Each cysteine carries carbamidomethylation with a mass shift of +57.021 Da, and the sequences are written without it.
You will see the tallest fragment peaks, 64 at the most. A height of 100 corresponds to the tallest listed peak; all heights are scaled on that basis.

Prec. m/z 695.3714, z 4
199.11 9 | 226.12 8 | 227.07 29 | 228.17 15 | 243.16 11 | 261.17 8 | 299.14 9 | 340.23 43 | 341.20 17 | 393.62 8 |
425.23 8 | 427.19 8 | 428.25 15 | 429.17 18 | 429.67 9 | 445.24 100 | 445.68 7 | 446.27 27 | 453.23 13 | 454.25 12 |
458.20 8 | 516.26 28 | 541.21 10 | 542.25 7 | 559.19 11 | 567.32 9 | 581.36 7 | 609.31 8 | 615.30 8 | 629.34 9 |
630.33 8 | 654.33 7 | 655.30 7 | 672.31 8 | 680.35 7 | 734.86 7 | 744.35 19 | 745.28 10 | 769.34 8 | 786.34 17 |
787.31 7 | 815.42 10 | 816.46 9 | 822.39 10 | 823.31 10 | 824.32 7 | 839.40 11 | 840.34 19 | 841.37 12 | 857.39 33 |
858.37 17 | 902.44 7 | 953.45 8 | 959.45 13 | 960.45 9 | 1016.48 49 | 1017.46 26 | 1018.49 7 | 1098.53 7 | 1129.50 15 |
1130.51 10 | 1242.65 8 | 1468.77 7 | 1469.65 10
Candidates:
* NQSGATLNAIAGVLPELIGGSADLAPSNK	99%
Mods: none | Error: +0.2 ppm | Explained intensity: 65% | Backbone bonds with an ion: 18 of 28 | From protein: Transketolase (Tery_0450, Q119B5) | Residues: 363-391 | Stretches of unproven order: N1-A5, I10-G12, V13-L14, P15-E16, P26-S27, N28-K29
Explained peaks: 226.12 -> b2-NH3, 243.16 -> b2 or y2-H2O, 261.17 -> y2, 393.62 -> b8²⁺, 427.19 -> y4-H2O, 428.25 -> y4-NH3, 429.17 -> b9²⁺, 445.24 -> y4, 458.20 -> b5, 516.26 -> y5, 541.21 -> b6-H2O, 559.19 -> b6, 629.34 -> y6, 654.33 -> b7-H2O, 672.31 -> b7, 734.86 -> y15²⁺, 744.35 -> y7, 745.28 -> y7 iso1, 769.34 -> b8-NH3 or b16²⁺, 786.34 -> b8, 787.31 -> b8 iso1, 815.42 -> y8, 839.40 -> b9-H2O, 840.34 -> b9-NH3, 841.37 -> b9-NH3 iso1, 857.39 -> b9, 858.37 -> b9 iso1, 902.44 -> y9, 953.45 -> b10-NH3, 959.45 -> y10, 960.45 -> y10 iso1, 1016.48 -> y11, 1017.46 -> y11 iso1, 1098.53 -> b12, 1129.50 -> y12, 1130.51 -> y12 iso1, 1242.65 -> y13, 1468.77 -> y15

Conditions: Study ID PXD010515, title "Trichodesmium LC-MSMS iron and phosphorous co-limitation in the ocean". Species sampled: Trichodesmium erythraeum IMS101. Experimental condition: strain: IMS101. The protease used was trypsin. The measurements were made on Orbitrap Fusion. Low-resolution MS/MS; allow 0.5 m/z on fragment masses.